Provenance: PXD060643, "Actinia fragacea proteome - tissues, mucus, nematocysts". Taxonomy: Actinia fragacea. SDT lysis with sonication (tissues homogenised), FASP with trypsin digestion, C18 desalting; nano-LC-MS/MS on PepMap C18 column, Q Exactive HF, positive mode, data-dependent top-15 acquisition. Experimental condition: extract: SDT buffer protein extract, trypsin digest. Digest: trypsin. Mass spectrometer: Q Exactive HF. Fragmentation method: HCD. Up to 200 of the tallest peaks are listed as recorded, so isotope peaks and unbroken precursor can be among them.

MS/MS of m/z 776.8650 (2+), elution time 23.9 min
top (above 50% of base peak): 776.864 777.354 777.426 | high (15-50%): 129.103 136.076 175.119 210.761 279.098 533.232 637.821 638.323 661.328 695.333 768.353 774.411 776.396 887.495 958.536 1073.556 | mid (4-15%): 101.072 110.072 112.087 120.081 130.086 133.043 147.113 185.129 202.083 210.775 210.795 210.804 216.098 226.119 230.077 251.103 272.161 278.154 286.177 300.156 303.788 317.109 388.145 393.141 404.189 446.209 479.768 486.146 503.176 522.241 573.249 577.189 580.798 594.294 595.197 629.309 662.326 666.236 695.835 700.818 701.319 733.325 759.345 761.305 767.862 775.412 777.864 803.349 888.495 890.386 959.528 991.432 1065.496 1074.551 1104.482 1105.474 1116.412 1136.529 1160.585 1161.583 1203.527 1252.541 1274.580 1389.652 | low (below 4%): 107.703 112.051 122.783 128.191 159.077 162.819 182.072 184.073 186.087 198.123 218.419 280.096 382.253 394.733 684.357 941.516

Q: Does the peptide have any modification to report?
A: No, there is none to report.

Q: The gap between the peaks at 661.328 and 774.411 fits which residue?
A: The residue matching the gap of 113.083 is leucine or isoleucine (L/I), residue mass 113.084.

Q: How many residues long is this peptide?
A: Its length is 13 residues.

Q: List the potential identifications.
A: YDNSDALLKENDR [0.99]

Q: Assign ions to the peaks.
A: 112.087 (immonium R-NH3), 136.076 (immonium Y), 175.119 (y1), 184.073 (internal NS-H2O), 185.129 (internal AL), 202.083 (internal NS), 230.077 (internal DN), 251.103 (a2), 279.098 (b2), 300.156 (internal DAL), 317.109 (internal DNS), 388.145 (internal NSDA), 393.141 (b3), 404.189 (y3), 479.768 (y8++), 533.232 (y4), 577.189 (b5-H2O), 580.798 (y10++), 595.197 (b5), 629.309 (y11-NH3++), 637.821 (y11++), 638.323 (y11++ isotope), 661.328 (y5), 662.326 (y5 isotope), 666.236 (b6), 695.333 (y12++), 695.835 (y12++ isotope), 761.305 (b7-H2O), 767.862 (precursor-H2O++), 768.353 (precursor-NH3++), 774.411 (y6), 775.412 (y6 isotope), 776.864 (precursor++), 887.495 (y7), 888.495 (y7 isotope), 958.536 (y8), 1073.556 (y9), 1074.551 (y9 isotope), 1160.585 (y10), 1161.583 (y10 isotope), 1389.652 (y12)

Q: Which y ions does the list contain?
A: y1, y3, y4, y5, y6, y7, y8, y9, y10, y11 and y12.

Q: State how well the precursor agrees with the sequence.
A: The calculated m/z comes out at 776.8655, for an error of -0.7 ppm.

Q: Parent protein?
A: GRIP and coiled-coil domain-containing protein 2-like (LOC116301995, A0A6P8IJG5, Actinia tenebrosa), residues 1757 to 1769.

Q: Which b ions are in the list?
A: b2, b3, b5 and b6.